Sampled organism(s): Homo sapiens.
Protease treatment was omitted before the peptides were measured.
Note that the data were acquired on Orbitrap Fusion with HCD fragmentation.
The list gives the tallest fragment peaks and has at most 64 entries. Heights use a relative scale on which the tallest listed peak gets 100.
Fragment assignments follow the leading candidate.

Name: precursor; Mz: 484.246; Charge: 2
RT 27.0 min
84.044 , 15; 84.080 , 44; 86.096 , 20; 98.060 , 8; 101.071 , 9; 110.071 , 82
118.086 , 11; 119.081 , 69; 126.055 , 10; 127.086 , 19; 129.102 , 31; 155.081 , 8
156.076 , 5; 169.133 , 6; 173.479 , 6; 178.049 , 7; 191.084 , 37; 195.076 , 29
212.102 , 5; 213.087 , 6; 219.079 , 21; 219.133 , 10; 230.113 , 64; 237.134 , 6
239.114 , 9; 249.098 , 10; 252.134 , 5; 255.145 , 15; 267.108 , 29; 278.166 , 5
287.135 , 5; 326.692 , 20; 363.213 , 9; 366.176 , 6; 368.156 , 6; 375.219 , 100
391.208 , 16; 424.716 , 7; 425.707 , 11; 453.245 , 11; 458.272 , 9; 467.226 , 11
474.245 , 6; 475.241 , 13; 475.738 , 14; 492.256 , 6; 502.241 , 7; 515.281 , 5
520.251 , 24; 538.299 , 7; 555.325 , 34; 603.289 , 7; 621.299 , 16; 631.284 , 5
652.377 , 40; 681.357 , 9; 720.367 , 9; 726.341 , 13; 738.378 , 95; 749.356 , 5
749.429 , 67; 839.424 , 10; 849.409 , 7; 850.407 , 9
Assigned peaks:
84.04 → immonium E-H2O
101.07 → immonium Q
110.07 → immonium H
118.09 → y1
212.10 → b2-H2O
213.09 → b2-NH3
219.13 → y2
230.11 → b2
287.14 → b3
366.18 → b4-H2O
368.16 → internal-HET
391.21 → internal-GPVH
424.72 → y8-H2O²⁺
425.71 → b8²⁺
467.23 → y4-H2O
475.24 → precursor-H2O²⁺
603.29 → b6-NH3
681.36 → y6
720.37 → y7-H2O
738.38 → y7
749.36 → b7
849.41 → y8-NH3
850.41 → b8
Possible sequences: {"TQGPVHETV": "95%"}
PTMs: none
Matched intensity: 34%
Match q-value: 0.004
Protein match: Receptor-type tyrosine-protein phosphatase kappa (PTPRK, Q15262)
Location: 958-966
Stretches of unproven order: T1-Q2, P4-E7
Probably co-isolated: M[+15.9949]APPPPRSV [z=2] - b2 219.08, y4 458.27, y5 555.33, y6 652.38, y7 749.43